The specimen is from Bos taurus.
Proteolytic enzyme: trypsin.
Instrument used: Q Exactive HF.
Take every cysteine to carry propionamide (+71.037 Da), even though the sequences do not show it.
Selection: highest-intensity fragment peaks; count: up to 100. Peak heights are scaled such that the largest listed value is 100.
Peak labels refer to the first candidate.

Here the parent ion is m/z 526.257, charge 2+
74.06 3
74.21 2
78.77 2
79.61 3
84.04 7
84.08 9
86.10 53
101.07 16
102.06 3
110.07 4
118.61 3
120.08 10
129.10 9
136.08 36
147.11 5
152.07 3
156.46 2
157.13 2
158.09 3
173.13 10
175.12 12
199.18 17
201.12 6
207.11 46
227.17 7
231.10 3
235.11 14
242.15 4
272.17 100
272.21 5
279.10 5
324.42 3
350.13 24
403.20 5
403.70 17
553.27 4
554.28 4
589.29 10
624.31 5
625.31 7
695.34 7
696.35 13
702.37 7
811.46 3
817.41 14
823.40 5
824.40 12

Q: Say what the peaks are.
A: 175.12 is y1 +R; 272.17 is y2 +P; 589.29 is y5 +TTD; 702.37 is y6 +L; 817.41 is y7 +D; 235.11 is b2 +AY; 350.13 is b3 +D; 158.09 is y1-NH3; 207.11 is a2; 279.10 is internal YD; 74.06 is imm(T); 86.10 is imm(L/I); 136.08 is imm(Y)

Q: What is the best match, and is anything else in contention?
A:
1. AYDLTTDPR | 99%
Probable co-eluting peptide: LLQAATNYR [z=2] - 227.17 is b2; 553.27 is y4; 624.31 is y5; 695.34 is y6; 823.40 is y7